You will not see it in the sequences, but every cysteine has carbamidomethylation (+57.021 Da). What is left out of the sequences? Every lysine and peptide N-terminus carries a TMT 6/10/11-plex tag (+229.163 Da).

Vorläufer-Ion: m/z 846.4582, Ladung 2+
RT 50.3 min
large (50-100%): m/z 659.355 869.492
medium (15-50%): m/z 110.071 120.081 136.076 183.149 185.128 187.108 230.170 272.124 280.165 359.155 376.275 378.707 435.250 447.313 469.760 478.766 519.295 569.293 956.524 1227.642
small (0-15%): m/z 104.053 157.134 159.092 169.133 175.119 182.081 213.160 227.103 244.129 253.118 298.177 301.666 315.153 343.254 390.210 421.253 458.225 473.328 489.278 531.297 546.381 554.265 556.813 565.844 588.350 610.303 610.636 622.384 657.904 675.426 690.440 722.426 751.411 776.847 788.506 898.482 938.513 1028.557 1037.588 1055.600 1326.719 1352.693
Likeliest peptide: TEAQPISVGDVLAY - almost certain
Modified residues: only the fixed ones
Formula: C73[13C]4H123N16[15N]O25
Precursor mass error: +2.2 ppm
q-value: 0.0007
Protein's organism: Oceanidesulfovibrio marinus
Cleavage: one end was not made by the enzyme
Identified fragments: 182.081 y1, 253.118 y2, 531.297 b3, 659.355 b4, 869.492 b6, 956.524 b7, 1055.600 b8, 1227.642 b10, 1326.719 b11, 938.513 b7-H2O, 1037.588 b8-H2O, 244.129 SVG internal, 272.124 VGD internal, 280.165 PIS-H2O internal, 298.177 PIS internal, 359.155 SVGD internal, 569.293 PISVGD internal, 136.076 Y immonium, 230.170 cleaved tag

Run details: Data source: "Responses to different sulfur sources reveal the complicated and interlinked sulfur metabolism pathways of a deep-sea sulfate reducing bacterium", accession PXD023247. The origin of the sample is Oceanidesulfovibrio marinus. The sample: run type: fraction series; strain: CS1; material: cells. enzyme=trypsin. The fragmentation method was HCD, and the measurements were made on Q Exactive Plus.